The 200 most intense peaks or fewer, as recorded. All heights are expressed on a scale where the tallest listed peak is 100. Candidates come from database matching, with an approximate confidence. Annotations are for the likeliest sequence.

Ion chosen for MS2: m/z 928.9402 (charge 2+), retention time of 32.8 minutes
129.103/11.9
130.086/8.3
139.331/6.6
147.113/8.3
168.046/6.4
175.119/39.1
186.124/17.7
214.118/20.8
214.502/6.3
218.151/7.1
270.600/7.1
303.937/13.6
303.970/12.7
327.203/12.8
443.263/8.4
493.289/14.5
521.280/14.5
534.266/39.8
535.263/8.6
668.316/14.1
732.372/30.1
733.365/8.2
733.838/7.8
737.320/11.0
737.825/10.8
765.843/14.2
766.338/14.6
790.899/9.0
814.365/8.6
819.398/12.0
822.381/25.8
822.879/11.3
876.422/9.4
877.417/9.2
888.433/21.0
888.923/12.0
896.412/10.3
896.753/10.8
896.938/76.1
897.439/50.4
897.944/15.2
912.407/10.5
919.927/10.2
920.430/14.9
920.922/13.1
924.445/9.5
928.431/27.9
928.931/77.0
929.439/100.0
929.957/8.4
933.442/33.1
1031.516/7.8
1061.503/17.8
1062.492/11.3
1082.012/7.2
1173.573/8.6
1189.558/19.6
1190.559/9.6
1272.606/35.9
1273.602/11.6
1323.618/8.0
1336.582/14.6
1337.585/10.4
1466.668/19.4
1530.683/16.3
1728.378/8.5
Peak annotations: {"175.119": "y1", "534.266": "y4", "732.372": "y6", "819.398": "y7", "876.422": "y8", "933.442": "y9", "1061.503": "y10", "1189.558": "y11", "1336.582": "y12", "737.320": "y13++", "1530.683": "y14", "765.843": "y14++", "822.381": "y15++", "214.118": "b2", "327.203": "b3", "521.280": "b5", "668.316": "b6", "924.445": "b8", "1323.618": "b13", "1466.668": "y14-CH4SO", "733.838": "y14-CH4SO++", "186.124": "a2", "493.289": "a5", "896.938": "precursor-CH4SO++", "919.927": "precursor-H2O++", "920.430": "precursor-NH3++", "737.825": "y13++ 13C", "822.879": "y15++ 13C", "897.439": "precursor-CH4SO++ 13C", "897.944": "precursor-CH4SO++ 13C2", "1190.559": "y11 13C", "1337.585": "y12 13C"}
Rank 1: NVLGHM(+15.99)QQGGSPTPFDR
Confidence: 0.99
PTMs: oxidation on M6; Precursor mass error: +1.2 ppm; Intensity explained: 54%; Backbone bonds with an ion: 12 of 16; Order not shown by the fragments: N1-V2, P12-T13, P14-D16

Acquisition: The sample was prepared from Mus musculus. Enzyme: trypsin. Acquisition: HCD on Q Exactive HF.